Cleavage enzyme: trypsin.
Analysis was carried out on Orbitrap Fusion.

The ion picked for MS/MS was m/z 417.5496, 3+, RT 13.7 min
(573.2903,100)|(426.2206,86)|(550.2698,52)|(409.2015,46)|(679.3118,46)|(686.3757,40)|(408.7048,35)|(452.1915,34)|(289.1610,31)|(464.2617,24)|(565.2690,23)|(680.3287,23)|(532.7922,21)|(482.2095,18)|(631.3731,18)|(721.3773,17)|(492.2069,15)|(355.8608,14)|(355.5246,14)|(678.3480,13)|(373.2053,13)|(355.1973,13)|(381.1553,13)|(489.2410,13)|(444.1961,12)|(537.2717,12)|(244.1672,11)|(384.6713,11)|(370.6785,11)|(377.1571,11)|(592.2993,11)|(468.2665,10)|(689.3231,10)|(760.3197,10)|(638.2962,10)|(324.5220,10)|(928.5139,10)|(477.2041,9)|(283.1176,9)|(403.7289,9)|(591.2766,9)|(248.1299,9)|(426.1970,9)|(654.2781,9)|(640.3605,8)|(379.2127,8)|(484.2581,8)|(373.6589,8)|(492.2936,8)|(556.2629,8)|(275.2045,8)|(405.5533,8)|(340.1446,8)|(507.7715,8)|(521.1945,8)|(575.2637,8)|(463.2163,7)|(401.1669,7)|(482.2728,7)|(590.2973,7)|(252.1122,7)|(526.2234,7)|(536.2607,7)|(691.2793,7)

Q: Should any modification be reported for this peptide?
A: Negative.

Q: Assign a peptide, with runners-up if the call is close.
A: GEHGALLFHNR
Confidence: secure, 99%

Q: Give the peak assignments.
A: 289.1610 -> y2, 381.1553 -> b4, 409.2015 -> y3-NH3, 426.2206 -> y3, 452.1915 -> b5, 464.2617 -> y8++, 532.7922 -> y9++, 556.2629 -> y4-NH3, 565.2690 -> b6, 573.2903 -> y4, 678.3480 -> b7, 686.3757 -> y5

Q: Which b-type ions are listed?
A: b4, b5, b6 and b7.